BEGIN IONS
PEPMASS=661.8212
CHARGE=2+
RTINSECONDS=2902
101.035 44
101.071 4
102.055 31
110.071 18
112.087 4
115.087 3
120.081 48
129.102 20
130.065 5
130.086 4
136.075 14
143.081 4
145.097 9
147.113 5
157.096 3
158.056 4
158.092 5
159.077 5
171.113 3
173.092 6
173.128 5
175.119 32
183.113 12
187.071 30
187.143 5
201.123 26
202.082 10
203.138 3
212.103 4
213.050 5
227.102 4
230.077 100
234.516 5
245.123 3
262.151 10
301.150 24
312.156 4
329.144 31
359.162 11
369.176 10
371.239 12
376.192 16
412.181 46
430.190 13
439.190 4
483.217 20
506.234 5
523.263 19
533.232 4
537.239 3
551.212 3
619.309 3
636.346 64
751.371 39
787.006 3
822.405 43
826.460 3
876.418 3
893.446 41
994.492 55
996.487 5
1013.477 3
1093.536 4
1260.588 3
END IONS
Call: [Carbamyl]-GEVTAADLFNSR (prob. 0.99)
Chemical formula: C55H87N17O21; Calculated monoisotopic mass: 1321.6262 Da; Matched intensity: 83%; Cleavages seen: 11 of 11; Source protein: Epiplakin (EPPK1, P58107); Residues: 1852-1863; Taxon: Homo sapiens; Measured neutral mass: 1321.628 Da
Peak identities: 175.119 y(1); 262.151 y(2); 376.192 y(3); 523.263 y(4); 636.346 y(5); 751.371 y(6); 822.405 y(7); 893.446 y(8); 994.492 y(9); 101.035 b(1); 230.077 b(2); 329.144 b(3); 430.190 b(4); 158.092 y(1)-NH3; 245.123 y(2)-NH3; 359.162 y(3)-NH3; 506.234 y(4)-NH3; 876.418 y(8)-NH3; 412.181 b(4)-H2O; 483.217 b(5)-H2O; 202.082 a(2); 301.150 a(3); 115.087 internal AA-CO; 143.081 internal AA; 145.097 internal TA-CO; 159.077 internal AD-CO; 173.092 internal TA; 173.128 internal VT-CO; 183.113 internal VT-H2O; 187.071 internal AD; 201.123 internal VT; 102.055 imm E; 112.087 imm R-NH3; 120.081 imm F

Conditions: Sample origin: Homo sapiens. Conditions of this sample: material: lung tissue; clinical group: lung squamous cell carcinoma tumor; method: label-free LC-MS/MS, Q Exactive, basic reversed-phase fractionation; fraction: bRPLC fraction 12. The sample was digested using trypsin. Fragmentation technique: HCD.